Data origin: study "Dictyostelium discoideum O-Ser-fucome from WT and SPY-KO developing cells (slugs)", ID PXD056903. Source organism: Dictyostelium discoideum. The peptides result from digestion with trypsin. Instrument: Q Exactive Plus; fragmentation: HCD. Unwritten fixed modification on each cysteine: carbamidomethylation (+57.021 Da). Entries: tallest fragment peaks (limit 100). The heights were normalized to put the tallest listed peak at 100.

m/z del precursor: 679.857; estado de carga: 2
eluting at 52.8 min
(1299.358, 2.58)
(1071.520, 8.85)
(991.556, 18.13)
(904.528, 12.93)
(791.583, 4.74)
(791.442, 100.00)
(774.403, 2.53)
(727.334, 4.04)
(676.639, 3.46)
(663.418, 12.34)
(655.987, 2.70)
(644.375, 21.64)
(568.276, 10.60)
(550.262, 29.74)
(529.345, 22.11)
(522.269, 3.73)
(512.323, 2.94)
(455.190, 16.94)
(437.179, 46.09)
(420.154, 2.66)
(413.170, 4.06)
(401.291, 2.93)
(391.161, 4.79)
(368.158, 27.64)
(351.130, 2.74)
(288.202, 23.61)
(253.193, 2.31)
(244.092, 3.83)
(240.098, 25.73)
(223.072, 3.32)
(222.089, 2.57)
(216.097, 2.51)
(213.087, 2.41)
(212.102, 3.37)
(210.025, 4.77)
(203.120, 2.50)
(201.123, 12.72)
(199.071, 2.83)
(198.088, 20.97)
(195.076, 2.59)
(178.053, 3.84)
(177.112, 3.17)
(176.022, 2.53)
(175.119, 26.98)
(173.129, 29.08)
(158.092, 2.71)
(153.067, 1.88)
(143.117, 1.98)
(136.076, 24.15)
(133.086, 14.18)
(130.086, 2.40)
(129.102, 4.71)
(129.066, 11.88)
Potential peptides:
#1 (-17.03)-QQQSIFDQILR [0.99]
Mods: cyclisation to pyroglutamate on the N-terminus
Molecular formula: C60H95N17O19
Theoretical neutral mass: 1357.6990 Da
Matched intensity: 79%
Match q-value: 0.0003
Protein match: Uncharacterized protein (DDB_G0272502, Q8T268)
Location: 245-255
Observed mass: 1357.699 Da
Residues the ladder does not order: Q1-Q2
Peak identities:
158.092,y1-NH3
173.129,internal-SI-CO
175.119,y1
198.088,internal-QS-H2O
201.123,internal-SI
212.102,a2
216.097,internal-QS
222.089,b2-H2O
223.072,b2-NH3
240.098,b2
244.092,internal-DQ
288.202,y2
351.130,b3-NH3
368.158,b3
391.161,internal-FDQ
401.291,y3
437.179,b4-H2O
455.190,b4
512.323,y4-NH3
529.345,y4
550.262,b5-H2O
568.276,b5
644.375,y5
774.403,y6-NH3
791.442,y6
904.528,y7
991.556,y8
1071.520,b9